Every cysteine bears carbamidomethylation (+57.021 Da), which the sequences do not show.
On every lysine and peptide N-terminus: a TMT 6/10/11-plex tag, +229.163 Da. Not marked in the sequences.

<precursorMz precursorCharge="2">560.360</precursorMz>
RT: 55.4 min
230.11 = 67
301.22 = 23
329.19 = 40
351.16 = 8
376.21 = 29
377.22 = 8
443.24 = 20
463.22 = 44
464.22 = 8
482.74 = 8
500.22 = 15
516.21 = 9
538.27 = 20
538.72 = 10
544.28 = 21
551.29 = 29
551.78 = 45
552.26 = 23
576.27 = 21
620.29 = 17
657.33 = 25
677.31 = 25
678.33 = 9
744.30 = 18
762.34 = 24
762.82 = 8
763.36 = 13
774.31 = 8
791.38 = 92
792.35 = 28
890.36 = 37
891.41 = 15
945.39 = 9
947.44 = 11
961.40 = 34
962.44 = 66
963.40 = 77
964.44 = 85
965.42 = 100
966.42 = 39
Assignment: VGSALSK, 90%
Matched intensity: 32%
Cleavages seen: 4 of 6
From protein: Endonuclease 8-like 3 (NEIL3, Q3MHN7)
Organism: Bos taurus
Order not shown by the fragments: G2-A4
Fragment annotation:
- 301.22: a1
- 329.19: b1
- 376.21: y1
- 377.22: y1 13C
- 463.22: y2
- 464.22: y2 13C
- 544.28: b4
- 551.29: precursor-H2O++
- 576.27: y3
- 657.33: b5
- 744.30: b6
- 791.38: y6
- 792.35: y6 13C

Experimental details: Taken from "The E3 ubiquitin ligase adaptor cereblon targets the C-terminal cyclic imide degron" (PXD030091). Species listed for the study: Homo sapiens and Bos taurus. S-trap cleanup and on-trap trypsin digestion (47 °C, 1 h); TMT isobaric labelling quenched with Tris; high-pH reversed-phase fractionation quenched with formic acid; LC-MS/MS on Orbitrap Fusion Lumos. Proteolysis was carried out with trypsin. Recorded with CID fragmentation (instrument: Orbitrap Fusion Lumos). Expect fragment mass errors of up to 0.5 m/z.